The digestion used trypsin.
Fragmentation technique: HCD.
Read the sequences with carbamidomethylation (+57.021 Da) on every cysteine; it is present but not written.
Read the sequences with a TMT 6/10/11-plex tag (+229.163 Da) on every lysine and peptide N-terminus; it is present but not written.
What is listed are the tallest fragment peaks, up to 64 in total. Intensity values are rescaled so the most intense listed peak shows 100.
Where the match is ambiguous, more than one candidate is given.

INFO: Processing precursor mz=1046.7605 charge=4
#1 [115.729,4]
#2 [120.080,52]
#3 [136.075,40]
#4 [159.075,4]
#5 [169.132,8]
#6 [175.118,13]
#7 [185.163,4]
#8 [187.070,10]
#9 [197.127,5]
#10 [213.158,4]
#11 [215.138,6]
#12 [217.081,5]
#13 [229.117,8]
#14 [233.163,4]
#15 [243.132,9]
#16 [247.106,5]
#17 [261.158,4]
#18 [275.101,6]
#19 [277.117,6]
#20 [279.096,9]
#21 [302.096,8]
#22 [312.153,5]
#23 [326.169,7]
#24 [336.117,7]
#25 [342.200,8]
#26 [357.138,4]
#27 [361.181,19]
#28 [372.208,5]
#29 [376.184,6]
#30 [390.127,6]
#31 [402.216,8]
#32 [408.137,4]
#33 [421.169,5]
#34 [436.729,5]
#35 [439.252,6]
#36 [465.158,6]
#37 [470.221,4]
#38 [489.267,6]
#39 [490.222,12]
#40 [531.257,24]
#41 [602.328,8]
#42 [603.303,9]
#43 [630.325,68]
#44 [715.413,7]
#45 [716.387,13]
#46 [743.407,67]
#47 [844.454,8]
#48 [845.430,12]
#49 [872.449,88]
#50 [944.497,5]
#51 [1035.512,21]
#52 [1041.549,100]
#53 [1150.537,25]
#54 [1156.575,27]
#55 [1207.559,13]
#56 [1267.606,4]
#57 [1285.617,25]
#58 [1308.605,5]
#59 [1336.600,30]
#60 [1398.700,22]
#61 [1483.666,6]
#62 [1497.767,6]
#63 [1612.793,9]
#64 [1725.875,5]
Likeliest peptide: GDEVIEYDGEFSADTLVEFLLDVLEDPVELIEGER
How sure: likely, 65%
Next best: GDEVIEYDGEFSADTIVEFLLDVLEDPVELIEGER [long shot, 30%]
Mass alone cannot separate the I and L versions.
Precursor neutral mass: 4183.013 Da
Peak assignments for the leading candidate:
immonium F: 120.080
immonium Y: 136.075
internal SA: 159.075
internal PV-28: 169.132
y1: 175.118
internal VI-28: 185.163
internal GE: 187.070
internal PV: 197.127
internal VI: 213.158
internal TL: 215.138
internal DT: 217.081
internal EV: 229.117
internal FL-28: 233.163
internal IE: 243.132
internal FL: 261.158
internal EF: 277.117
internal YD: 279.096
internal DGE: 302.096
internal DPV: 312.153
internal PVE: 326.169
internal YDG: 336.117
internal EVI: 342.200
y3: 361.181
internal VEF: 376.184
internal EYD-18: 390.127
b2: 402.216
internal EYD: 408.137
internal GEFS: 421.169
internal PVEL: 439.252
internal EYDG: 465.158
internal LVEF: 489.267
y4: 490.222
b3: 531.257
a4: 602.328
y5: 603.303
b4: 630.325
a5: 715.413
y6: 716.387
b5: 743.407
a6: 844.454
y7: 845.430
b6: 872.449
y8: 944.497
b7: 1035.512
y9: 1041.549
b8: 1150.537
y10: 1156.575
b9: 1207.559
y11-18: 1267.606
y11: 1285.617
a10: 1308.605
b10: 1336.600
y12: 1398.700
b11: 1483.666
y13: 1497.767
y14: 1612.793
y15: 1725.875